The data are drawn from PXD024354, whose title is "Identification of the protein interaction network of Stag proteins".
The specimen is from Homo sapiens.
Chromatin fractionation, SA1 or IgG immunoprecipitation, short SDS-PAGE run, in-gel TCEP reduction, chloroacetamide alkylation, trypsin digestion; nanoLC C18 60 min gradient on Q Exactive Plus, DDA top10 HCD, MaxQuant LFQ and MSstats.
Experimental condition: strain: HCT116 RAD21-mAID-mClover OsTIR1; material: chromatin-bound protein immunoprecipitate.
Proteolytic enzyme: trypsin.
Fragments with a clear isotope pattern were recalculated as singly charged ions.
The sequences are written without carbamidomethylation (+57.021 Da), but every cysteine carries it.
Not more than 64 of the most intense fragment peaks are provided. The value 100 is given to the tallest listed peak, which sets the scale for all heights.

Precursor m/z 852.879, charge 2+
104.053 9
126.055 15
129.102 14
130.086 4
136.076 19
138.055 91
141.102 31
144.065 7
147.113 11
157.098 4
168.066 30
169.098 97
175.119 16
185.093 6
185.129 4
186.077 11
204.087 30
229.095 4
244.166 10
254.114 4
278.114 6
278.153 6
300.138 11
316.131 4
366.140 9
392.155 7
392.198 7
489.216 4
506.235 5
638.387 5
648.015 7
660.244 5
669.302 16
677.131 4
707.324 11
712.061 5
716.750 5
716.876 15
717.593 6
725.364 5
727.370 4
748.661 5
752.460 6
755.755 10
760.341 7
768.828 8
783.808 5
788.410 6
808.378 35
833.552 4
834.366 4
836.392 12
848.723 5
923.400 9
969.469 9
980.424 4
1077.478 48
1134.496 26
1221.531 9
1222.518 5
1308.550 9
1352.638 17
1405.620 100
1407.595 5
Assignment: PAMPSSGPGDTSSSAAER (prob. 99%)
Modifications: none | Calculated mass: 1703.7421 Da | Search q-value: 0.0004 | Taxon: Homo sapiens | Precursor neutral mass: 1703.743 Da
Matched peaks:
104.053 9 immonium M
126.055 15 unassigned
129.102 14 unassigned
130.086 4 unassigned
136.076 19 unassigned
138.055 91 unassigned
141.102 31 a2+
144.065 7 unassigned
147.113 11 unassigned
157.098 4 internal-PS-CO
168.066 30 unassigned
169.098 97 b2+
175.119 16 y1+
185.093 6 internal-PS
185.129 4 unassigned
186.077 11 unassigned
204.087 30 unassigned
229.095 4 unassigned
244.166 10 unassigned
254.114 4 unassigned
278.114 6 unassigned
278.153 6 unassigned
300.138 11 b3+
316.131 4 internal-MPS
366.140 9 unassigned
392.155 7 unassigned
392.198 7 unassigned
489.216 4 unassigned
506.235 5 unassigned
638.387 5 unassigned
648.015 7 unassigned
660.244 5 unassigned
669.302 16 unassigned
677.131 4 unassigned
707.324 11 y7+
712.061 5 unassigned
716.750 5 unassigned
716.876 15 unassigned
717.593 6 unassigned
725.364 5 unassigned
727.370 4 unassigned
748.661 5 unassigned
752.460 6 unassigned
755.755 10 unassigned
760.341 7 unassigned
768.828 8 y16++
783.808 5 unassigned
788.410 6 unassigned
808.378 35 y8+
833.552 4 unassigned
834.366 4 unassigned
836.392 12 unassigned
848.723 5 unassigned
923.400 9 y9+
969.469 9 unassigned
980.424 4 y10+
1077.478 48 y11+
1134.496 26 y12+
1221.531 9 y13+
1222.518 5 unassigned
1308.550 9 y14+
1352.638 17 unassigned
1405.620 100 y15+
1407.595 5 unassigned